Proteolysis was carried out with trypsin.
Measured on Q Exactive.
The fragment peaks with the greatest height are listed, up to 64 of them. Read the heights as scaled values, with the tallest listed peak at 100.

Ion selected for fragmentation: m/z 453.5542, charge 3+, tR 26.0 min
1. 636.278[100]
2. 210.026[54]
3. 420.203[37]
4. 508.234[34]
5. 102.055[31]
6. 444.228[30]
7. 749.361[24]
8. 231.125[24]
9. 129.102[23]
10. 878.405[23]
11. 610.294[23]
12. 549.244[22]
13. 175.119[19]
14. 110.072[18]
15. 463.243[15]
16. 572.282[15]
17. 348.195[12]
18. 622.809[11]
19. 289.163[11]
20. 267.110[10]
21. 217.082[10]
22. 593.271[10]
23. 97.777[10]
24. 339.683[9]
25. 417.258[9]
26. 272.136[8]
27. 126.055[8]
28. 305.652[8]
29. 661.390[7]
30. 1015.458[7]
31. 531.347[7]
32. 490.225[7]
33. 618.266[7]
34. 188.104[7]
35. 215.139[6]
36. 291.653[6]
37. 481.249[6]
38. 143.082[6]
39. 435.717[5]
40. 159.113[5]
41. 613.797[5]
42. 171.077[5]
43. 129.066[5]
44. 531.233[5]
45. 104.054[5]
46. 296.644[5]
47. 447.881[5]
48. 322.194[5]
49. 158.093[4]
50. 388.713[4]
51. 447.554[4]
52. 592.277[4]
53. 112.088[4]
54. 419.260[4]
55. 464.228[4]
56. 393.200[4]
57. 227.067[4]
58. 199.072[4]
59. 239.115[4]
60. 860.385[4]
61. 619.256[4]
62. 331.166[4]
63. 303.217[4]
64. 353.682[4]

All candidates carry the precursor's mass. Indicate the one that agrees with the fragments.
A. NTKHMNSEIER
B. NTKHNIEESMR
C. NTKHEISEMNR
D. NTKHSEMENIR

Answer: C
Per candidate, the matched b and y ions number 7 for A, 7 for B, 14 for C and 7 for D.

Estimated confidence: almost certain
Peaks accounted for:
102.055 immonium E
104.054 immonium M
110.072 immonium H
112.088 immonium R-NH3
158.093 y1-NH3
175.119 y1
188.104 a2
199.072 b2-NH3
217.082 int(SE)
239.115 int(HE-CO)
267.110 int(HE)
272.136 y2-NH3
289.163 y2
296.644 b5-H2O^2+
305.652 b5^2+
353.682 b6-NH3^2+
420.203 y3
447.554 prec-H2O^3+
447.881 prec-NH3^3+
463.243 b4-H2O
464.228 b4-NH3
481.249 b4
508.234 y8^2+
531.233 y4-H2O
549.244 y4
572.282 y9^2+
592.277 b5-H2O
593.271 b5-NH3
610.294 b5
613.797 y10-H2O^2+
618.266 y5-H2O
619.256 y5-NH3
622.809 y10^2+
636.278 y5
749.361 y6
860.385 y7-H2O
878.405 y7
1015.458 y8